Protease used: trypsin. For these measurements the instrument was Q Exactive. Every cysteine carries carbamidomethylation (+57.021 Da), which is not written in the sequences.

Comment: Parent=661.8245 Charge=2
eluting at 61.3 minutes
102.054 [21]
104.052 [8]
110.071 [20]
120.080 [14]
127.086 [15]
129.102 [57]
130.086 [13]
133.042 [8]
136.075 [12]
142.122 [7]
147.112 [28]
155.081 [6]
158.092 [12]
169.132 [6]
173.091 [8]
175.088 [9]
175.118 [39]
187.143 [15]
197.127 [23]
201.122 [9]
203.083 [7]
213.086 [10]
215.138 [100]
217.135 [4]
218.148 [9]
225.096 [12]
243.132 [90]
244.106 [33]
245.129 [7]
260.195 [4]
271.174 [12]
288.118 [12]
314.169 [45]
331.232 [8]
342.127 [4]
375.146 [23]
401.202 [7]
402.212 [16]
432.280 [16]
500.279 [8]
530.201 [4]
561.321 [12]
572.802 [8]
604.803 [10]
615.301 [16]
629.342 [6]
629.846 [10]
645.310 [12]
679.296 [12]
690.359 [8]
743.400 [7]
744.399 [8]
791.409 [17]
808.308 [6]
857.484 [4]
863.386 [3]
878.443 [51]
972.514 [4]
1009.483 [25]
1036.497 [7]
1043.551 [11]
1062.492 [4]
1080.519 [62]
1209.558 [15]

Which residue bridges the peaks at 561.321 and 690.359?
Between the peaks lies a gap of 129.038, matching glutamate (E), for which the residue mass is 129.043.

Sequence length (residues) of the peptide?
12 amino acid residues.

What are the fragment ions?
102.05 immonium E
104.05 immonium M
129.10 y1-H2O
130.09 y1-NH3
147.11 y1
175.09 AM-CO internal
201.12 y2-NH3
203.08 AM internal
215.14 a2
218.15 y2
243.13 b2
314.17 b3
331.23 y3
432.28 y4
561.32 y5
690.36 y6
791.41 y7
878.44 y8
1009.48 y9
1080.52 y10
1209.56 y11

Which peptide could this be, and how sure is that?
{"LEAMSTEETLAK": "good, 90%"}